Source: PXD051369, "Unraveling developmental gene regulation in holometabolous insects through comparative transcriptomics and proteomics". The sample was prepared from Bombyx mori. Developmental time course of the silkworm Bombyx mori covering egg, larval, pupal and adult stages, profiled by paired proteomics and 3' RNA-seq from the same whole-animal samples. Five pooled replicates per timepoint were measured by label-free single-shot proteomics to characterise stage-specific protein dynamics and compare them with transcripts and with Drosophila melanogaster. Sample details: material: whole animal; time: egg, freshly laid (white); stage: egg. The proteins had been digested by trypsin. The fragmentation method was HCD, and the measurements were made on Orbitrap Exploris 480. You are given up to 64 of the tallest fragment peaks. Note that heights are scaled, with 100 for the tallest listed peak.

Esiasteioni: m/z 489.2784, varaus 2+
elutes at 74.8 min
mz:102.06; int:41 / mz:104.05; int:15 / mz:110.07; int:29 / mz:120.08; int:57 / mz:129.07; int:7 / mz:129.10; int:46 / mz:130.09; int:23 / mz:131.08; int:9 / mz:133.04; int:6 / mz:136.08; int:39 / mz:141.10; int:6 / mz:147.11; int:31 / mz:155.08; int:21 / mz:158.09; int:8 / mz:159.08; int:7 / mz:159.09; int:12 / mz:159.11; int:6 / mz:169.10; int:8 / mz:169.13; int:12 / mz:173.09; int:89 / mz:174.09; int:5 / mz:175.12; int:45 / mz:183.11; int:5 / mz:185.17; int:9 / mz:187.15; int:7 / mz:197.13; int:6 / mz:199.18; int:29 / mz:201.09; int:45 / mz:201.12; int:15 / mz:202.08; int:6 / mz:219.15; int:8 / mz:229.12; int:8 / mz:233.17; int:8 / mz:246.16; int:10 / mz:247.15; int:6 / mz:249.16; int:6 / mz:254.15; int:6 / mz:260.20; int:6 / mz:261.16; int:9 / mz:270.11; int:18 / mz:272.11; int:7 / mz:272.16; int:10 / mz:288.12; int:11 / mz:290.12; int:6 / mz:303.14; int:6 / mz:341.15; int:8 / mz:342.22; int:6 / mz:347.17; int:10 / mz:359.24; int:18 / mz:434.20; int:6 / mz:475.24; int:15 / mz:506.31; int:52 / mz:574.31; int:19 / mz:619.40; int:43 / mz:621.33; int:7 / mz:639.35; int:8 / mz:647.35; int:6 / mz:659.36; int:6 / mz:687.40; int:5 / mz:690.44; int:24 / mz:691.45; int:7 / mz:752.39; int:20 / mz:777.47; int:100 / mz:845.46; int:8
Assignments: 175.12: y(1); 246.16: y(2); 359.24: y(3); 506.31: y(4); 619.40: y(5); 690.44: y(6); 777.47: y(7); 201.09: b(2); 288.12: b(3); 158.09: y(1)-NH3; 342.22: y(3)-NH3; 270.11: b(3)-H2O; 341.15: b(4)-H2O; 173.09: a(2); 131.08: SA-CO internal; 159.08: SA internal; 233.17: LF-CO internal; 254.15: SAL-H2O internal; 261.16: LF internal; 272.16: SAL internal; 102.06: immonium E; 120.08: immonium F
Candidate: AESALFLAR (0.99)
PTMs: none
Precursor mass error: +8.2 ppm
Protein match: TOG domain-containing protein (A0A8R2C6M2)
Residues: 421-429
Taxon: Bombyx mori
Observed mass: 976.542 Da
Order taken from the database: A1-E2